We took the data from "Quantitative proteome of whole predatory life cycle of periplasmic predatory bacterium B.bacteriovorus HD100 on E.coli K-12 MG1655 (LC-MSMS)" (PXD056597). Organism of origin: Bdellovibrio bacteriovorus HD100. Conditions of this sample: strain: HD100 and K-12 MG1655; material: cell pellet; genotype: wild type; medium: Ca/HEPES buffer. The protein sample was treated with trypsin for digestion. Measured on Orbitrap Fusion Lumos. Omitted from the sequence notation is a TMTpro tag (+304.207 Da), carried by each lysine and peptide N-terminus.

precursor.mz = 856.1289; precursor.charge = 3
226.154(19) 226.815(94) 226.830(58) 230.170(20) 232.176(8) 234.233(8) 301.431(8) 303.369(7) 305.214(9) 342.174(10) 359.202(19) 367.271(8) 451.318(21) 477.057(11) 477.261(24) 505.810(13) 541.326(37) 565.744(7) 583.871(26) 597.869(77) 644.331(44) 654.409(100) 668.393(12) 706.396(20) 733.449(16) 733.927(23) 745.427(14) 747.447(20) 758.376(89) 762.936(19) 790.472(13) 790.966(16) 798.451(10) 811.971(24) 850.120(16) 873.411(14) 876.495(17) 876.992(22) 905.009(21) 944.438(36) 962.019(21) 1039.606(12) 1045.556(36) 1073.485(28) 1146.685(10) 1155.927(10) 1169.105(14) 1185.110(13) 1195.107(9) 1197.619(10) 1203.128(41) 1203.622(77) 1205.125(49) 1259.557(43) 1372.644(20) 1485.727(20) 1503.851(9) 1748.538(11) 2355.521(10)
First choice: GDKTALLWEADNPSTPSR (99%)
Mods: only the fixed ones | Formula: C100[13C]14H182N26[15N]4O36 | Calculated monoisotopic mass: 2565.3684 Da | Precursor error: -1.4 ppm | Cleavages seen: 11 of 17 | Protein match: Acetyl-coenzyme A synthetase (acsA, Q6MNF1) | Residues: 88-105 | Residues whose order the peaks leave open: G1-D2, K3-T4, P13-T15, P16-R18
Peak labels:
226.154(19) [?] 226.815(94) [?] 226.830(58) [?] 230.170(20) [?] 232.176(8) [?] 234.233(8) [?] 301.431(8) [?] 303.369(7) [?] 305.214(9) [intact tag] 342.174(10) [y3-NH3] 359.202(19) [y3] 367.271(8) [?] 451.318(21) [?] 477.057(11) [?] 477.261(24) [b2] 505.810(13) [b4++] 541.326(37) [b5++] 565.744(7) [?] 583.871(26) [?] 597.869(77) [b6++] 644.331(44) [y6] 654.409(100) [b7++] 668.393(12) [?] 706.396(20) [?] 733.449(16) [?] 733.927(23) [?] 745.427(14) [?] 747.447(20) [b8++] 758.376(89) [y7] 762.936(19) [?] 790.472(13) [?] 790.966(16) [?] 798.451(10) [?] 811.971(24) [b9++] 850.120(16) [parent-H2O+++] 873.411(14) [y8] 876.495(17) [?] 876.992(22) [?] 905.009(21) [b11++] 944.438(36) [y9] 962.019(21) [b12++] 1039.606(12) [?] 1045.556(36) [y16++] 1073.485(28) [y10] 1146.685(10) [?] 1155.927(10) [?] 1169.105(14) [?] 1185.110(13) [?] 1195.107(9) [?] 1197.619(10) [?] 1203.128(41) [?] 1203.622(77) [?] 1205.125(49) [?] 1259.557(43) [y11] 1372.644(20) [y12] 1485.727(20) [y13] 1503.851(9) [?] 1748.538(11) [?] 2355.521(10) [?]